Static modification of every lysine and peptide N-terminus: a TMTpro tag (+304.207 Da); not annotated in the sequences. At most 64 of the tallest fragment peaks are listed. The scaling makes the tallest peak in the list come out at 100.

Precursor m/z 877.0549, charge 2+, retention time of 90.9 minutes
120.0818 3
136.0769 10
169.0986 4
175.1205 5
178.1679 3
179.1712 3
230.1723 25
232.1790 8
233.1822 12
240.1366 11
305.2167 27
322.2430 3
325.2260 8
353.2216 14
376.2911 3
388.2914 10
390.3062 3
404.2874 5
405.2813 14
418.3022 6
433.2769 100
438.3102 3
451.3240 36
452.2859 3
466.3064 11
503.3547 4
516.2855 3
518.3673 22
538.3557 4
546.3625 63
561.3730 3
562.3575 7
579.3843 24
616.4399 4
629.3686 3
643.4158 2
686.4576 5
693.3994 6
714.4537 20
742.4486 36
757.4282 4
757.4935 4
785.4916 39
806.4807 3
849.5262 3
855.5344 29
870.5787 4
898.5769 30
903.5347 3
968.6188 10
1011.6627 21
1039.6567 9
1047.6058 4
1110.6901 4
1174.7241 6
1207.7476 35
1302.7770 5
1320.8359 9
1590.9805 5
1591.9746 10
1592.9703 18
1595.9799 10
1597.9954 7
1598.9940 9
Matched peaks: 451.3240 -> y1 +K, 579.3843 -> y2 +Q, 742.4486 -> y3 +Y, 855.5344 -> y4 +L, 968.6188 -> y5 +I, 1039.6567 -> y6 +A, 1110.6901 -> y7 +A, 1207.7476 -> y8 +P, 1320.8359 -> y9 +L, 433.2769 -> b1 +Q, 546.3625 -> b2 +L, 643.4158 -> b3 +P, 714.4537 -> b4 +A, 785.4916 -> b5 +A, 898.5769 -> b6 +I, 1011.6627 -> b7 +L, 1174.7241 -> b8 +Y, 1302.7770 -> b9 +Q, 561.3730 -> y2-H2O, 562.3575 -> y2-NH3, 405.2813 -> a1, 518.3673 -> a2, 686.4576 -> a4, 757.4935 -> a5, 870.5787 -> a6, 169.0986 -> int PA, 240.1366 -> int PAA, 353.2216 -> int LPAA, 466.3064 -> int PAAIL, 629.3686 -> int PAAILY, 136.0769 -> Y immonium, 305.2167 -> cleaved tag
Top candidate: QLPAAILYQK
Conf.: 99%
Also possible: none close
Formula: C70[13C]14H139N15[15N]4O20 | Calculated monoisotopic mass: 1752.0795 Da | Precursor error: +9.0 ppm | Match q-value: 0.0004 | From protein: Protein piccolo (Pclo, Q9QYX7) | Protein's organism: Mus musculus

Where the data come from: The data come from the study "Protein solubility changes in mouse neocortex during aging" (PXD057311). Material from Mus musculus was analysed. Conditions of this sample: run type: fraction series; material: neocortex; fraction: basic pH fraction 30. Peptides were produced with trypsin as the protease. Fragmentation was carried out by HCD, with Orbitrap Exploris 480 as the instrument.